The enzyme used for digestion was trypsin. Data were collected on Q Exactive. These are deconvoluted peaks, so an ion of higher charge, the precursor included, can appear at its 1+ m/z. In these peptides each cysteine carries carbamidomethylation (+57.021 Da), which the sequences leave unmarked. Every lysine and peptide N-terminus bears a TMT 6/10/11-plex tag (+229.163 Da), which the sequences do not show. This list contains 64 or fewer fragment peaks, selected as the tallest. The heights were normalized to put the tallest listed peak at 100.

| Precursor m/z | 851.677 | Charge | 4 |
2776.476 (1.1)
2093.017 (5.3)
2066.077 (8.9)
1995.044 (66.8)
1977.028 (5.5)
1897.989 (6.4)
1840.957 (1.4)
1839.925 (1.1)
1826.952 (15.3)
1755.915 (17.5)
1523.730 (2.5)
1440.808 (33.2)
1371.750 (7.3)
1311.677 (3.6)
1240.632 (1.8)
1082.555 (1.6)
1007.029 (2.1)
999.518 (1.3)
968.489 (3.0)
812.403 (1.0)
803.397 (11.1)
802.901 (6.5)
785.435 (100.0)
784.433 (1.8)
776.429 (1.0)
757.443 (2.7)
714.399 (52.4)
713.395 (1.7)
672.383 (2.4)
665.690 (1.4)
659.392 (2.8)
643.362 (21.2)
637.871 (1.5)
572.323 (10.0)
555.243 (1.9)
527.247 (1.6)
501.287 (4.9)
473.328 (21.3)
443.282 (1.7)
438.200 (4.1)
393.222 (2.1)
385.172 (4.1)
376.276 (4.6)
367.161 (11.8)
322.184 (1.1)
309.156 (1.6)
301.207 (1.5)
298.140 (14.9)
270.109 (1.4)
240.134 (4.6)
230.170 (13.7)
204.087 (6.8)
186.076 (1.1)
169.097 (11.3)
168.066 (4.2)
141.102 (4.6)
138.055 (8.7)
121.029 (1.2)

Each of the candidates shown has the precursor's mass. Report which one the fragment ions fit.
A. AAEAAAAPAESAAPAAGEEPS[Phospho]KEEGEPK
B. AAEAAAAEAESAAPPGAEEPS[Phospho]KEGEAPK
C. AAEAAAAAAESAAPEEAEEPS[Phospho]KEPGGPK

Answer: A
Matching b and y ions: 13 for A, 9 for B and 9 for C.

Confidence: secure
Fragment annotation: 141.102 (int. AP-CO), 169.097 (int. AP), 230.170 (whole tag), 240.134 (int. AAP), 298.140 (int. PAE), 301.207 (b1), 376.276 (y1), 385.172 (int. PAES), 473.328 (y2), 501.287 (b3), 527.247 (int. PAESAA), 555.243 (int. PAAGEE), 572.323 (b4), 637.871 (y7 2+), 643.362 (b5), 659.392 (y4), 672.383 (y8-H3PO4 2+), 714.399 (b6), 757.443 (a7), 785.435 (b7), 1240.632 (b12), 1311.677 (b13), 1440.808 (y9-H3PO4), 1755.915 (y12-H3PO4), 1826.952 (y13-H3PO4), 1897.989 (y14-H3PO4), 1995.044 (y15-H3PO4), 2066.077 (y16-H3PO4), 2093.017 (y15)